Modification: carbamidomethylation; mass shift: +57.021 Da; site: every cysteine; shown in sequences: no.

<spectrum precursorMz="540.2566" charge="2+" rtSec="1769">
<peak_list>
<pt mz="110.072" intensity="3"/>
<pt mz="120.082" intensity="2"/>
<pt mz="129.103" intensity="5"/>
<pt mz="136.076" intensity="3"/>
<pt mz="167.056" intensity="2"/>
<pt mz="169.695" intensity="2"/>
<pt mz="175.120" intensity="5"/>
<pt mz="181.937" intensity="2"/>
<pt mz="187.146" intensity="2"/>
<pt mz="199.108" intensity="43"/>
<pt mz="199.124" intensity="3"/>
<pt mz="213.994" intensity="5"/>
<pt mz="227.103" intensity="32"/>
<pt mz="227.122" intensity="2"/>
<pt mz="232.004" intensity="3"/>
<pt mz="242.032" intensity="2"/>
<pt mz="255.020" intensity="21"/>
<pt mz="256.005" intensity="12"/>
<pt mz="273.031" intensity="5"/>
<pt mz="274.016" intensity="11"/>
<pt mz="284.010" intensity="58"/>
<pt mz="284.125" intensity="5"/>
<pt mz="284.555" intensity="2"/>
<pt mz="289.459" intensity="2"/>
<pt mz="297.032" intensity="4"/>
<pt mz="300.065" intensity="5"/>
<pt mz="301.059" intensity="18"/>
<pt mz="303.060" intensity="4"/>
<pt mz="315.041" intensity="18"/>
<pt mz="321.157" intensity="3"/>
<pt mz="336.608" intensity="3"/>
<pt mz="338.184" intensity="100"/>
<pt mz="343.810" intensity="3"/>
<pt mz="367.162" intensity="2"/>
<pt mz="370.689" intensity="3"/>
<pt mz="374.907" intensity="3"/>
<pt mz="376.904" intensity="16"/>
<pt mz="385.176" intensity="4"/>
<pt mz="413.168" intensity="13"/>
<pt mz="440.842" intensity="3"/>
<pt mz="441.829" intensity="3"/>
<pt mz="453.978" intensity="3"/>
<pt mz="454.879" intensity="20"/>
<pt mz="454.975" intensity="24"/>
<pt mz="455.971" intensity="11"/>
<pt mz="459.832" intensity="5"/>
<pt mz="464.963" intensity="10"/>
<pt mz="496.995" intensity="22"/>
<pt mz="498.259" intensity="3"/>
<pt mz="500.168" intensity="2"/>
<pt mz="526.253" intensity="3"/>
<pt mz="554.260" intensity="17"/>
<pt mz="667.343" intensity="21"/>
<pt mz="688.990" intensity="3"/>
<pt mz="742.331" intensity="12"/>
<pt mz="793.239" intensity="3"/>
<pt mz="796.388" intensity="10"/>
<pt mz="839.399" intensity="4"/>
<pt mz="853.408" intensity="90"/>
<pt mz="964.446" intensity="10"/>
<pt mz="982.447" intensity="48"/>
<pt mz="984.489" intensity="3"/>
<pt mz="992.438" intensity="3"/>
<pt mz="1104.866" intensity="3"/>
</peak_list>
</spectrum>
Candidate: PEGEITDYR (prob. 99%)
PTMs: none; Elemental formula: C46H70N12O18; Calculated mass: 1078.4931 Da; Precursor error: +5.1 ppm; Explained intensity: 55%; Backbone bonds with an ion: 7 of 8; From protein: Interferon-stimulated gene 20 kDa protein (ISG20, Q96AZ6); Location: 45-53; Taxon: Homo sapiens; Neutral mass: 1078.499 Da; Stretches of unproven order: T6-D7
Ions assigned: 136.076 (imm Y), 175.120 (y1), 199.108 (a2), 227.103 (b2), 284.125 (b3), 321.157 (y2-NH3), 338.184 (y2), 385.176 (a4), 413.168 (b4), 498.259 (a5), 526.253 (b5), 554.260 (y4), 667.343 (y5), 742.331 (b7), 796.388 (y6), 853.408 (y7), 964.446 (y8-H2O), 982.447 (y8)

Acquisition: Material from Homo sapiens was analysed. enzyme=trypsin. Fragmentation was carried out by HCD.